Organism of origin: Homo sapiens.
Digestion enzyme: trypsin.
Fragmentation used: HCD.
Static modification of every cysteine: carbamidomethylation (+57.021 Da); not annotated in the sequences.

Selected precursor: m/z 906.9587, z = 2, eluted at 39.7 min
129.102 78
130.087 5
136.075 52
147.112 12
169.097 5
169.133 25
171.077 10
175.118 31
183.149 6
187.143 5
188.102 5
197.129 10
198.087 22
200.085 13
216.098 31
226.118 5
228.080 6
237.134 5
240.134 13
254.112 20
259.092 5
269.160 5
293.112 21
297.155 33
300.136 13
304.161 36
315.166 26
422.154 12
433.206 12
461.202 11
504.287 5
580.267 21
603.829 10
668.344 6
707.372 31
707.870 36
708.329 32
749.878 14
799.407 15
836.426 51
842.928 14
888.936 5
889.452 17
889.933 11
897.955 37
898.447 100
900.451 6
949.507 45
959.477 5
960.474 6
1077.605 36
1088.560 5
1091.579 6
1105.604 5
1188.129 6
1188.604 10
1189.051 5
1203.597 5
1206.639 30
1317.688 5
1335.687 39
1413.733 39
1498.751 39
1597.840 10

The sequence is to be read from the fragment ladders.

The precursor appears at m/z 906.9587 with charge 2+; its neutral mass is 1811.903 Da.

y series (read from the C-terminus; start 19.018, water plus a proton):
y1 175.118: +156.100 = R
y2 304.161: +129.043 = E
y3 433.206: +129.045 = E
y4 580.267: +147.061 = F
y5 708.329: +128.062 = Q
y6 836.426: +128.097 = K
y7 949.507: +113.081 = L/I
y8 1077.605: +128.098 = K
y9 1206.639: +129.034 = E
y10 1335.687: +129.048 = E
y11 1498.751: +163.064 = Y
Delta mass, final y ion to intact peptide (MH+): 314.16 = a gap consistent with K + W

The b ladder begins at 1.007 (a proton) and is read from the N-terminus:
b2 216.098: +215.091 = a gap consistent with N + T, or Q + S
b3 315.166: +99.068 = V

What the steps support is {215.091}VYEEKLKQFEER; they leave the rest open. Any L could be I.

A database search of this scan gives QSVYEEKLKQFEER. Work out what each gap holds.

- QS: calculated 215.091, observed 215.091
The peptide's calculated mass is 1811.905 Da.

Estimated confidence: 0.99
Peak identities: 136.075 immonium Y; 175.118 y1; 188.102 a2; 198.087 b2-H2O; 216.098 b2; 259.092 internal EE; 293.112 internal YE; 297.155 b3-H2O; 304.161 y2; 315.166 b3; 422.154 internal YEE; 433.206 y3; 461.202 b4-NH3; 580.267 y4; 603.829 y9(2+); 668.344 y10(2+); 708.329 y5; 749.878 y11(2+); 799.407 y12(2+); 836.426 y6; 842.928 y13(2+); 897.955 precursor-H2O(2+); 898.447 precursor-NH3(2+); 949.507 y7; 959.477 b8-H2O; 960.474 b8-NH3; 1077.605 y8; 1088.560 b9-NH3; 1206.639 y9; 1317.688 y10-H2O; 1335.687 y10; 1498.751 y11; 1597.840 y12